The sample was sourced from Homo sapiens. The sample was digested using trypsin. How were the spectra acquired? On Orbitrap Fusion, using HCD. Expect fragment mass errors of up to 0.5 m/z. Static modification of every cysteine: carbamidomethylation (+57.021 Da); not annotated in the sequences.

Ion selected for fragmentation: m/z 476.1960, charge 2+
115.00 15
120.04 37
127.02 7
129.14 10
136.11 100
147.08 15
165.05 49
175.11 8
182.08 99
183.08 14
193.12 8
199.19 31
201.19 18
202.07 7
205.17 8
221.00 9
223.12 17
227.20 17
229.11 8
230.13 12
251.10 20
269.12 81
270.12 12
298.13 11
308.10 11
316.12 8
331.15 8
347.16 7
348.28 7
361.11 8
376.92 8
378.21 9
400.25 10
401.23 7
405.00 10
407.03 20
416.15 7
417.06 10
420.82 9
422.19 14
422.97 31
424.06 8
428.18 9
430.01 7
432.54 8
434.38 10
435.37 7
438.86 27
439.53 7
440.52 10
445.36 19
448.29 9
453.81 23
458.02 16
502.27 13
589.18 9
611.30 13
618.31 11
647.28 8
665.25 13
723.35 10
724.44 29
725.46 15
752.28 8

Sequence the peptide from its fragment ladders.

The precursor m/z of 476.1960 at charge 2+ translates to a neutral mass of 950.377 Da.

In the y series, reading runs from the C-terminus and begins at water plus a proton (19.018):
y1 182.08: +163.06 = Y
y2 269.12: +87.04 = S
y 723.35: +454.23 = a stretch that the mass alone does not identify
Remainder from the last y ion to MH+: 228.03 = possibly D + L/I, or E + V, or M + P, or N + N

b ladder (N-terminus first), start = proton (1.007):
b 115.00: +113.99 = a gap consistent with N, or G + G
b 229.11: +114.11 = a gap consistent with N, or G + G
b 316.12: +87.01 = S

b 316.12 plus y 269.12 differs from the neutral mass plus two protons by 367.15 = a stretch that the mass alone does not identify

What the steps support is <gap 113.99><gap 114.11>S<gap 367.15>SY; they leave the rest open.

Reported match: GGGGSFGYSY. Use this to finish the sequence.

- GG: calculated 114.043, observed 113.99
- GG: calculated 114.043, observed 114.11
- FGY: calculated 367.153, observed 367.15
Its calculated mass is 950.377 Da, and the precursor gives 950.377.

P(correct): 0.99
Labelled peaks:
mz,ion
136.11,immonium Y
182.08,y1
269.12,y2
120.04,immonium F
251.10,y2-H2O
201.19,a4
115.00,b2
502.27,b7-H2O
665.25,b8-H2O
298.13,b5-H2O
723.35,y6
229.11,b4
752.28,b9-H2O
316.12,b5